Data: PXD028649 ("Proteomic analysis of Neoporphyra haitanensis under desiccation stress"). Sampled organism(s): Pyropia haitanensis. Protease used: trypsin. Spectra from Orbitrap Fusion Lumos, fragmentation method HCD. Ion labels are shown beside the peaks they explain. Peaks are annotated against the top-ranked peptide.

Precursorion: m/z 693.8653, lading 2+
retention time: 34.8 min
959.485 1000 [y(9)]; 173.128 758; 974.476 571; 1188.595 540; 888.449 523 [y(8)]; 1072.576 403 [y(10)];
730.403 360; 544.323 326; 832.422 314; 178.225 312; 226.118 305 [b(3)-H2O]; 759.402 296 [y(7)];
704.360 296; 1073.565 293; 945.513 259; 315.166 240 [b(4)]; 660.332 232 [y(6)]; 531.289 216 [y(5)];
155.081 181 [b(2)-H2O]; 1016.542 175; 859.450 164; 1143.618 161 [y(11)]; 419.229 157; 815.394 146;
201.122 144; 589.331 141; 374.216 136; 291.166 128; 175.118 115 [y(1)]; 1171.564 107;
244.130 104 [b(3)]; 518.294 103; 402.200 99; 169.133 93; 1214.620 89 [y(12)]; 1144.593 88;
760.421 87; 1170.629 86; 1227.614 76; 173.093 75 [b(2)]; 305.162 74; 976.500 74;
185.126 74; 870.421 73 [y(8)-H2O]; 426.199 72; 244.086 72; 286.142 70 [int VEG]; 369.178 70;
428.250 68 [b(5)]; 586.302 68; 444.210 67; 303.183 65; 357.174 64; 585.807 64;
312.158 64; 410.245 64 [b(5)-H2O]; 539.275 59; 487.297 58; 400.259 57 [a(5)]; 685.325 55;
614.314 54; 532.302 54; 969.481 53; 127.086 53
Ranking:
#1 ATAALAEVEGEVAR 0.99
PTMs: none; Molecular formula: C58H99N17O22; Mass error: +0.7 ppm; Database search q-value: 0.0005; Measured neutral mass: 1385.716 Da; Residues whose order the peaks leave open: A1-T2, G10-A13
Another precursor seems to contribute: SIGDALQDAVQSGK (2+), giving b(2) 201.122, y(3) 291.166, y(4) 419.229, b(5) 444.210, y(5) 518.294, y(6) 589.331, y(7) 704.360, y(8) 832.422, y(10) 1016.542, y(12) 1188.595